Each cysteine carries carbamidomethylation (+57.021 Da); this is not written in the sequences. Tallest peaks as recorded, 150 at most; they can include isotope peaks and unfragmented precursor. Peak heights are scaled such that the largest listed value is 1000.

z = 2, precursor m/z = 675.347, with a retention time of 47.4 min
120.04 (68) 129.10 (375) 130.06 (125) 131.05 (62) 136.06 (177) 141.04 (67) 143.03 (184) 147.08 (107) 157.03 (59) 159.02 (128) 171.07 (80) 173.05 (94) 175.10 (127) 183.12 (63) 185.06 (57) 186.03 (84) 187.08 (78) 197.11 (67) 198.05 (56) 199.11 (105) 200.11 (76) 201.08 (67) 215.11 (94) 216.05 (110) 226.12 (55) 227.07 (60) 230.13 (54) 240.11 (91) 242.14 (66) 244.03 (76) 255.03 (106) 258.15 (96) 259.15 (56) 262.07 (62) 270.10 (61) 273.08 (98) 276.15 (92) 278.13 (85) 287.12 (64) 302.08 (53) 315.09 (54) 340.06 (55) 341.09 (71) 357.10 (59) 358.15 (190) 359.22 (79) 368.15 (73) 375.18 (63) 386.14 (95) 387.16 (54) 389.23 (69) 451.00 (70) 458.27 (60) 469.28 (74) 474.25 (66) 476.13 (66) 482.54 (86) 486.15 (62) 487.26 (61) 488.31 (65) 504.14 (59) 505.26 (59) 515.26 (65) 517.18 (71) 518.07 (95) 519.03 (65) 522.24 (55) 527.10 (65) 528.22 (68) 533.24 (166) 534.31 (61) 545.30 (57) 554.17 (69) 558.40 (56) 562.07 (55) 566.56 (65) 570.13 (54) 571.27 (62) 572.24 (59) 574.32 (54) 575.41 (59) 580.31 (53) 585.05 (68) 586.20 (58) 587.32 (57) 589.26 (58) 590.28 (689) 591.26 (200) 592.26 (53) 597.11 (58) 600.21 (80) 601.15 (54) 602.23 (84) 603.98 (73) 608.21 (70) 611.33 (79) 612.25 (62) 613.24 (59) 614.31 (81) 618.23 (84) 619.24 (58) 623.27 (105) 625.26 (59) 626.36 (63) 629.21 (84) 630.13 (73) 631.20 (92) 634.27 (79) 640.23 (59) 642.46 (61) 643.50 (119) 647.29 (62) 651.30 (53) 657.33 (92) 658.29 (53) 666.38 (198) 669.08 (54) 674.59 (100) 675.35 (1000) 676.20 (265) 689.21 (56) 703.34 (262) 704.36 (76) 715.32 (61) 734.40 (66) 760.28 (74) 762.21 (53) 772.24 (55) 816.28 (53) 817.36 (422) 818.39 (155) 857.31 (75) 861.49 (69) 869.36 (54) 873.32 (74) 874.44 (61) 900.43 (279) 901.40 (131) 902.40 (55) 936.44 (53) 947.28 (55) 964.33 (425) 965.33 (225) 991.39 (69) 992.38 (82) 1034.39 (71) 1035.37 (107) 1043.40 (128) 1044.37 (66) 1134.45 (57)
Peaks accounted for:
b2	129.10
y1-H2O	157.03
y1	175.10
b3	216.05
b4-H2O	255.03
y2-H2O	258.15
b4	273.08
y2	276.15
a5	358.15
b5-H2O	368.15
b5	386.14
y3	389.23
y4-H2O	458.27
b6 or y5	533.24
y6	590.28
y6 M+1	591.26
b7-H2O	629.21
b7	647.29
precursor-H2O++	666.38
y7	703.34
y7 M+1	704.36
b8	760.28
y8 or b9	817.36
b10-NH3	857.31
y9	964.33
y9 M+1	965.33
Interpretation: AGSGIM[Oxidation]NLGGSLTR - 0.99
Modifications: oxidation on M6
Chemical formula: C54H96N18O20S
Cleavages seen: 9 of 13
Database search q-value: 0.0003
Observed mass: 1348.679 Da

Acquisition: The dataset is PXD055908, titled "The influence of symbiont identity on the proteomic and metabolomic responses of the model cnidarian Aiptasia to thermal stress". Taxon: Exaiptasia diaphana. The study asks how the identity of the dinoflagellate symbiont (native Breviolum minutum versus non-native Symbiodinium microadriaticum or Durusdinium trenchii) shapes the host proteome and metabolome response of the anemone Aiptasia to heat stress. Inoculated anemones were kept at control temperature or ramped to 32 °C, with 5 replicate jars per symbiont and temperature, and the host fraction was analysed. Experimental condition: material: host tissue fraction (symbionts removed). The peptides result from digestion with trypsin. Peptides were fragmented with HCD and the spectra were recorded on Orbitrap Fusion Lumos. Fragment masses are of low resolution, good to about 0.5 m/z.